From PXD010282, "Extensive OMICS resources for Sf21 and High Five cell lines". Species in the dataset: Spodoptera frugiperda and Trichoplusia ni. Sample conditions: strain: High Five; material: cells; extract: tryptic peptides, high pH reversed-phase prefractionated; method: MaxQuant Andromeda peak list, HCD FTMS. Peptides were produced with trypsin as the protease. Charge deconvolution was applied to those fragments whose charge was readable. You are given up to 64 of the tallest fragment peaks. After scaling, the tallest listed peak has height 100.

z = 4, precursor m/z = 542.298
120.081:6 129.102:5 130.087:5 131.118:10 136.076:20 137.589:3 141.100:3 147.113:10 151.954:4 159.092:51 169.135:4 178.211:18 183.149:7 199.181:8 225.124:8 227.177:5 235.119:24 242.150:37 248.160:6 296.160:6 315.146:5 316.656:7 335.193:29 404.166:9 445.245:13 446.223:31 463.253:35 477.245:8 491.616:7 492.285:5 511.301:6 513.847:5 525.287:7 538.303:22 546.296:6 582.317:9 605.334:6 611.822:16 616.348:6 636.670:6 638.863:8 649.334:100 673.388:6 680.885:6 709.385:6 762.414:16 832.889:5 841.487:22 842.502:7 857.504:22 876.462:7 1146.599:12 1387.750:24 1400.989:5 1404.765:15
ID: LQPHEIKPIYANIWQSTK, probability 0.90
Modified residues: none; Theoretical neutral mass: 2165.1633 Da; Backbone bonds with an ion: 8 of 17; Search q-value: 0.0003; Precursor neutral mass: 2165.163 Da; Order not shown by the fragments: L1-Q2, P3-A11
Peak annotations: {"y1-18": 129.102, "y1-17": 130.087, "Y immonium": 136.076, "y1": 147.113, "y3-18(2+)": 159.092, "b2-17": 225.124, "int PH": 235.119, "b2": 242.150, "y2": 248.160, "int WQ": 315.146, "y5-17(2+)": 316.656, "y3": 335.193, "y4-18": 445.245, "y4-17": 446.223, "y4": 463.253, "int PHEI": 477.245, "y5": 649.334, "y6": 762.414, "y7": 876.462, "b12-17": 1387.750, "b12": 1404.765}